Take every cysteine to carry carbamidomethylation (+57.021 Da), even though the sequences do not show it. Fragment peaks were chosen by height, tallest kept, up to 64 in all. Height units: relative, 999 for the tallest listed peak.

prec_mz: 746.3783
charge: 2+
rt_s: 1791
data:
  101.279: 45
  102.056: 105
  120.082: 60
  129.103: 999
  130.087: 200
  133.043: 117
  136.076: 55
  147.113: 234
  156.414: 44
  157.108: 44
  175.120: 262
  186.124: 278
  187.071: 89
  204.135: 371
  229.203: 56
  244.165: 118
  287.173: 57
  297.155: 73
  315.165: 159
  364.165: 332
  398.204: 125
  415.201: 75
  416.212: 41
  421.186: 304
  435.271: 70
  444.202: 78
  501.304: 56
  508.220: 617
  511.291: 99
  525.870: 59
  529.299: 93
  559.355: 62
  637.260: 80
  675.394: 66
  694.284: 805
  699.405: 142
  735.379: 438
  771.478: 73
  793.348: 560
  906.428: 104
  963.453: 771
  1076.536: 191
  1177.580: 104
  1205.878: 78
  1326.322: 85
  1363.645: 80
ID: KGETLGLVGESGCGK (tentative, 50%) or KGETLGIVGESGCGK (tentative, 50%)
The sequence fits with Ile and with Leu.
Measured neutral mass: 1490.742 Da
Assigned peaks (top candidate): y1-H2O 129.103 | y7 694.284 | y10 963.453 | y5 508.220 | y8 793.348 | y2 204.135 | y3 364.165 | y4 421.186 | b2 186.124 | y1 147.113 | y1-NH3 130.087 | y11 1076.536 | b3 315.165 | b7 699.405 | b4-H2O 398.204 | Imm-C(cam) 133.043 | Imm-E 102.056 | y9 906.428 | y12 1177.580 | b5-H2O 511.291 | b5 529.299 | internal-GE 187.071 | y14 1363.645 | y6 637.260 | b3-H2O 297.155 | a3 287.173 | a5 501.304 | b4 416.212

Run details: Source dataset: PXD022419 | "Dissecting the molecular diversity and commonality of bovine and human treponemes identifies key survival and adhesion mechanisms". The proteins underwent trypsin digestion. Instrument of acquisition: Q Exactive.